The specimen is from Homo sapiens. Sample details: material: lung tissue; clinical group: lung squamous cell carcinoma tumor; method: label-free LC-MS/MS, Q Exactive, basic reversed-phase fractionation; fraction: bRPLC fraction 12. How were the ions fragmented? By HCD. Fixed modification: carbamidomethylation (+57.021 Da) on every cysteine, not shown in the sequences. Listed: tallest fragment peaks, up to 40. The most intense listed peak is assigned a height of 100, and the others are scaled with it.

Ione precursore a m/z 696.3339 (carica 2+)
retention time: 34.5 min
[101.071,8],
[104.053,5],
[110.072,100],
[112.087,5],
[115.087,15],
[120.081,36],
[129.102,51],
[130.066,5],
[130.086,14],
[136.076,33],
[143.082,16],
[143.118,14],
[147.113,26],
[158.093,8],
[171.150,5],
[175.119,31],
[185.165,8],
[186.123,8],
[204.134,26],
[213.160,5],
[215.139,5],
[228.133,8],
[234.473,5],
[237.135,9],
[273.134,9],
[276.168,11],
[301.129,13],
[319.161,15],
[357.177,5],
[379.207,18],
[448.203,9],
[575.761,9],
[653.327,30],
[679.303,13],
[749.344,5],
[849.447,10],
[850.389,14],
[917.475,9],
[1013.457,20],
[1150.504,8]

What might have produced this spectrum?
1) [+43.0058]-VVHYTGMLEDGK, 99%

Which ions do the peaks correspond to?
104.053 is M immonium, 110.072 is H immonium, 115.087 is a1, 129.102 is y1-H2O, 130.086 is y1-NH3, 136.076 is Y immonium, 143.082 is b1, 147.113 is y1, 186.123 is y2-H2O, 204.134 is y2, 237.135 is internal VH, 273.134 is internal HY-CO, 301.129 is internal HY, 319.161 is y3, 379.207 is b3, 448.203 is y4, 575.761 is y10++, 749.344 is y7, 850.389 is y8, 1013.457 is y9, 1150.504 is y10

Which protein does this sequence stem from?
Peptidyl-prolyl cis-trans isomerase FKBP1A (FKBP1A, P62942), residues 24 to 35.